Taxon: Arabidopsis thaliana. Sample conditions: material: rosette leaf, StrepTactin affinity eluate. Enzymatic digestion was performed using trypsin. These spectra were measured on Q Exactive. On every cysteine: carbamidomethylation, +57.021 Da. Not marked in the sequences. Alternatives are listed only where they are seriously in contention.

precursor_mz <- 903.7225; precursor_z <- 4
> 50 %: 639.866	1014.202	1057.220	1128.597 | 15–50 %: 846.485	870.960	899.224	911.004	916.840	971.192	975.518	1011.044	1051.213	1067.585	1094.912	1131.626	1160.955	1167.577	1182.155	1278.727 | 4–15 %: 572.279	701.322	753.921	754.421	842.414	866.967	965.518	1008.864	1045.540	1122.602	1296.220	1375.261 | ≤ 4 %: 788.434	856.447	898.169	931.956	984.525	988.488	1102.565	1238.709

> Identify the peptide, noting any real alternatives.
1. MPTLEEYGTNLTKLAEEGKLDPVVGRQPQIER (near certain, 99%)

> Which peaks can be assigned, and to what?
572.279 b(5); 639.866 y(11) 2+; 701.322 b(6); 753.921 y(13) 2+; 754.421 y(13) 2+ M+1; 788.434 y(21) 3+; 846.485 y(15) 2+; 870.960 y(31) 4+; 899.224 precursor-H2O 4+; 911.004 y(16) 2+; 916.840 y(25) 3+; 965.518 y(8)-H2O; 971.192 y(26) 3+; 975.518 y(17) 2+; 1011.044 y(18) 2+; 1014.202 y(27) 3+; 1057.220 y(28) 3+; 1067.585 y(19) 2+; 1094.912 y(29) 3+; 1128.597 y(30) 3+; 1131.626 y(20) 2+; 1160.955 y(31) 3+; 1167.577 b(21) 2+; 1182.155 y(21) 2+; 1238.709 y(22) 2+; 1278.727 y(11)